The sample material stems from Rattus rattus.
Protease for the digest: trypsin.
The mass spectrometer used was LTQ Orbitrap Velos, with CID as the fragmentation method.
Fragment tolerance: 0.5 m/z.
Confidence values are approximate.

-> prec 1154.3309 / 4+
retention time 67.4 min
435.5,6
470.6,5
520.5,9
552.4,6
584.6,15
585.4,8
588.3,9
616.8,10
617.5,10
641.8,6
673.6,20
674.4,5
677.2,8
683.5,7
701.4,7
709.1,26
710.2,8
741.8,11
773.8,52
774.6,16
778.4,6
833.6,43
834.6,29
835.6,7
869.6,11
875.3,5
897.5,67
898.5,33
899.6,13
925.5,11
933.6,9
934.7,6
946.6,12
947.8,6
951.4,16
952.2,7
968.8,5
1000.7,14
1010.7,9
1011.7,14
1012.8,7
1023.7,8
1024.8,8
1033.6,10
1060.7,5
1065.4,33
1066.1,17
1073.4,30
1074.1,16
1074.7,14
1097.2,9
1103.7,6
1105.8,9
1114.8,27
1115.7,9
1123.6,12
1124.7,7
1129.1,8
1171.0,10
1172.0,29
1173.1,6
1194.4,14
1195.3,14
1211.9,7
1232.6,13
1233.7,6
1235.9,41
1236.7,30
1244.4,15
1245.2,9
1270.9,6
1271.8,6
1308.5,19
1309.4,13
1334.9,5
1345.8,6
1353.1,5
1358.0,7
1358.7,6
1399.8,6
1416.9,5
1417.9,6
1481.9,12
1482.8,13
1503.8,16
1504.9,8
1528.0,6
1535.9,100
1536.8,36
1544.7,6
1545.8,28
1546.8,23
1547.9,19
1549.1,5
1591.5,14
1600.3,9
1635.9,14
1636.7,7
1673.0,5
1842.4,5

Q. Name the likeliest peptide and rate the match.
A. {"[iTRAQ8plex]-M[Oxidation]RPLDAVELAEPEEVEVLEPEEDFEQFLLPVIHEM[Oxidation]R": "confident, 98%"}

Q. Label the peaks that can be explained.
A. 897.5 = y7, 773.8 = b11(2+), 1235.9 = b19(2+), 898.5 = y7+i, 1065.4 = b16(2+), 1073.4 = y17(2+), 1545.8 = b11, 1114.8 = b17(2+), 709.1 = b10(2+), 1546.8 = b11+i, 673.6 = b9(2+), 1308.5 = y21(2+), 1000.7 = b15(2+), 1194.4 = y19(2+), 1232.6 = b8, 1123.6 = y9, 1171.0 = b18(2+), 616.8 = b8(2+), 933.6 = b5, 588.3 = y4, 1010.7 = y8, 1358.0 = y22(2+), 701.4 = y5, 1124.7 = y9+i, 683.5 = y5-18, 1233.7 = b8+i, 1270.9 = y10, 934.7 = b5+i, 1103.7 = b7, 552.4 = b7(2+), 1399.8 = b10-17, 1417.9 = b10+i, 1271.8 = y10+i, 1345.8 = b9, 1416.9 = b10, 1673.0 = b26(2+)

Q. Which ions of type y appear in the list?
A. y4, y5, y7, y8, y9, y10, y17, y19, y21 and y22.

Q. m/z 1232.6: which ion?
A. The m/z 1232.6 peak is b8, meaning the first 8 residues (MRPLDAVE), charge 1+.

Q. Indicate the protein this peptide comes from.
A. MORF4 family-associated protein 1 (Mrfap1, Q5M820, Rattus norvegicus), residues 1 to 36; it is shared, with other genes numbering 1.

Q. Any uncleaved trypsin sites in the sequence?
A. None were missed.